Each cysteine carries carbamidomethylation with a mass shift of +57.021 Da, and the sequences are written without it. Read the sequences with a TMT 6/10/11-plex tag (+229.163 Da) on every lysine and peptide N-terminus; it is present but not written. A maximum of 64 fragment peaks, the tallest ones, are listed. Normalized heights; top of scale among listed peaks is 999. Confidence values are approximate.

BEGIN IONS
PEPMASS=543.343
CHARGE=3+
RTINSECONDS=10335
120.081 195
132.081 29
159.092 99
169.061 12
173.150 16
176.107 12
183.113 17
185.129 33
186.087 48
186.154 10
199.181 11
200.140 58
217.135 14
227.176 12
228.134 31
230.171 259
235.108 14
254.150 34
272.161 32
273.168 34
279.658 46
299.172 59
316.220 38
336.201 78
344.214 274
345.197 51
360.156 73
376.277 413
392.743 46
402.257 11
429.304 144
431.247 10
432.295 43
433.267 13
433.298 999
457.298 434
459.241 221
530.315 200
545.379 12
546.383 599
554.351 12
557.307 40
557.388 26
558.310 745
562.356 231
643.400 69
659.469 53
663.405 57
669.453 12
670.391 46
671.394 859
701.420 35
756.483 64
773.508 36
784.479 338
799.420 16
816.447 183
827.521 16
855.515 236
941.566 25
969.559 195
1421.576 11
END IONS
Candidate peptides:
* DNVLLANLLGK	99%
Calculated mass: 1627.0074 Da | Matched intensity: 70% | Bonds covered: 10 of 10 | From protein: Hemicentin-1 (HMCN1, Q96RW7) | Species: Homo sapiens | Measured neutral mass: 1627.007 Da | Residues the ladder does not order: none
Ion assignments:
mz,ion
185.129,internal LA
186.087,internal AN
199.181,internal LL-CO
200.140,internal NL-CO
227.176,internal LL
228.134,internal NL
230.171,cleaved tag
299.172,internal LAN
345.197,b1
376.277,y1
431.247,a2
433.298,y2
459.241,b2
530.315,a3
546.383,y3
558.310,b3
643.400,a4
659.469,y4
671.394,b4
756.483,y5-NH3
773.508,y5
784.479,b5
827.521,y6-NH3
855.515,b6
941.566,a7
969.559,b7
Probably mixed in: NLPFDFTWK [z=3] - b2 457.298, b3 554.351, y2 562.356, y3 663.405, b4 701.420, b5 816.447

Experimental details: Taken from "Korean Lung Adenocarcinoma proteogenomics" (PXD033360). Biological source: Homo sapiens. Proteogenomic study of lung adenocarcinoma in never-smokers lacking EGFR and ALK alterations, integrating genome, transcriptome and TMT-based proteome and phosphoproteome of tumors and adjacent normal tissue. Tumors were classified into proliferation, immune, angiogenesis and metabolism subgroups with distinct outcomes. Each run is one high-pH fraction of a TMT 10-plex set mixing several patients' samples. Experimental condition: material: lung tissue; clinical group: never-smoker lung adenocarcinoma without EGFR or ALK alteration; extract: tryptic peptides, high-pH reversed-phase fraction, global proteome; fraction: 23. The proteins were cleaved with trypsin. The mass spectrometer used was Q Exactive, with HCD as the fragmentation method.